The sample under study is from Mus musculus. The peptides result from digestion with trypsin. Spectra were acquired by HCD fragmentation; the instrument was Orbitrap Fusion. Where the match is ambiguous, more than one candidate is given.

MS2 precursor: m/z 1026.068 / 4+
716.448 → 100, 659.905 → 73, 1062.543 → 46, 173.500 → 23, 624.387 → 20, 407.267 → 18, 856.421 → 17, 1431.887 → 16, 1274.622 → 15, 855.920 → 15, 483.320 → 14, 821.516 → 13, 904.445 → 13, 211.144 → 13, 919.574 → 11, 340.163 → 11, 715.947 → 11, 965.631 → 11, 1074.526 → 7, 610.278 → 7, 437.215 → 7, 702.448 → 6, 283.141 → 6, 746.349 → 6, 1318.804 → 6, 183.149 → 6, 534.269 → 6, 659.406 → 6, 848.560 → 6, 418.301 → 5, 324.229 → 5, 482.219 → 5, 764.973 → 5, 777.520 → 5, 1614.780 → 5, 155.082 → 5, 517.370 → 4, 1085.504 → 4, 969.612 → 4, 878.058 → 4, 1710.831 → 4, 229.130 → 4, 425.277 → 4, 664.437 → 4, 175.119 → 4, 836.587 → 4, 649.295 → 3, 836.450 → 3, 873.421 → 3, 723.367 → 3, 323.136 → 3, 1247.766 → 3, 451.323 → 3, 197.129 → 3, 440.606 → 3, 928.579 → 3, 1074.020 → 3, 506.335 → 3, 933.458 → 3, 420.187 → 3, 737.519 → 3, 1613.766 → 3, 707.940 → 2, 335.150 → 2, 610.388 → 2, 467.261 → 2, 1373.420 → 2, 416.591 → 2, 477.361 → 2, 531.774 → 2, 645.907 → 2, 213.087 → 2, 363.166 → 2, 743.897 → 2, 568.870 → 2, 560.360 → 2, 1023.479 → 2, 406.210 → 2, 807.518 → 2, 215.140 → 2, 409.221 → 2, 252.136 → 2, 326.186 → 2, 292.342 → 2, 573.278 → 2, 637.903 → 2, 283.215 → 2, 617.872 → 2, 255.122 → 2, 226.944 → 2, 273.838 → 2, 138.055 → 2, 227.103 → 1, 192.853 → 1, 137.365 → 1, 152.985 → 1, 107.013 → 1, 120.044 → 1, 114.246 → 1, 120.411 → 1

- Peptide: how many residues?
  Its length is 33 residues.

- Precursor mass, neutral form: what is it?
  That works out to 4100.243 Da: (m/z − 1.00728) × 4.

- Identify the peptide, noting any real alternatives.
  [TMTpro]-K[TMTpro]VEPGQAIPLITVPGQGPPPGGQPDPELLQFC[Carbamidomethyl]R - near certain

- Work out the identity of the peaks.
  155.082  internal PG
175.119  y1
183.149  internal IP-CO
197.129  internal VP
211.144  internal IP
213.087  internal PD
215.140  internal IT
227.103  internal EP
252.136  internal GPP
283.141  internal PGQ
324.229  internal IPL
335.150  y2
340.163  internal PGQG
406.210  internal PPPGG
425.277  internal PLIT
437.215  internal PGQGP
467.261  internal PGQAI
482.219  y3
483.320  b3 2+
531.774  y8 2+
534.269  internal PGQGPP
560.360  b5 2+
610.278  y4
624.387  b6 2+
659.905  b7 2+
707.940  b8-NH3 2+
716.448  b8 2+
723.367  y5
737.519  b1
764.973  b9 2+
821.516  b10 2+
836.450  y6
836.587  b2
855.920  y15 2+
856.421  y15 2+ iso1
878.058  b11 2+
904.445  y16 2+
919.574  b12-H2O 2+
928.579  b12 2+
965.631  b3
969.612  b13-NH3 2+
1062.543  y8
1074.020  y20 2+
1074.526  y20 2+ iso1
1247.766  b6
1274.622  y10
1318.804  b7
1431.887  b8
1613.766  y14
1614.780  y14 iso1
1710.831  y15

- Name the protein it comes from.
  Chondroitin sulfate proteoglycan 4 (Cspg4, Q8VHY0), residues 2282 to 2314.